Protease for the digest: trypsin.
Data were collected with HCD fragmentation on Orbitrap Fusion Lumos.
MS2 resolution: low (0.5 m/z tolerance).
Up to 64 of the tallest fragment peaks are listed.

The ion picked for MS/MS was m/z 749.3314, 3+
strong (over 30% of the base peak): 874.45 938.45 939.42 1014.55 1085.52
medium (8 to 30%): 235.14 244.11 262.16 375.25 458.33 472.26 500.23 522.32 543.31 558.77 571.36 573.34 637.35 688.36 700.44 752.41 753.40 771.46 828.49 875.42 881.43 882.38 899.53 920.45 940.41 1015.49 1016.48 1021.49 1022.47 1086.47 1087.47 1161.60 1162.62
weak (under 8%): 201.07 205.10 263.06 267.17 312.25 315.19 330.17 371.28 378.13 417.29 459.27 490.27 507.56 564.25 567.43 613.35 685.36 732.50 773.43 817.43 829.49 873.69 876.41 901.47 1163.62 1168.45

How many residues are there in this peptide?
20 residues in total.

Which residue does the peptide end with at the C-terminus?
Lysine (K)

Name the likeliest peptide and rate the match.
LKEAEEAGADFFGEDDM(ox)IDK
Match confidence: high, 99%
Other contenders: none

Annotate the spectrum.
244.11 = y2-H2O, 262.16 = y2, 371.28 = b3, 375.25 = y3, 522.32 = y4, 543.31 = y9++ or a5, 571.36 = b5, 637.35 = y5, 700.44 = b6, 752.41 = y6, 771.46 = b7, 828.49 = b8, 881.43 = y7, 882.38 = y7 13C, 899.53 = b9, 920.45 = y8-H2O, 938.45 = y8, 939.42 = y8 13C, 1014.55 = b10, 1015.49 = b10 13C, 1085.52 = y9, 1086.47 = y9 13C, 1161.60 = b11, 1162.62 = b11 13C

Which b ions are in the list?
b3, b5, b6, b7, b8, b9, b10 and b11.

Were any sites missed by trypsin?
Missed sites: 1, after K2.

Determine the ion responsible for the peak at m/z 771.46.
The ion b7 gives the peak at m/z 771.46; it corresponds to the first 7 residues (LKEAEEA), charge 1+.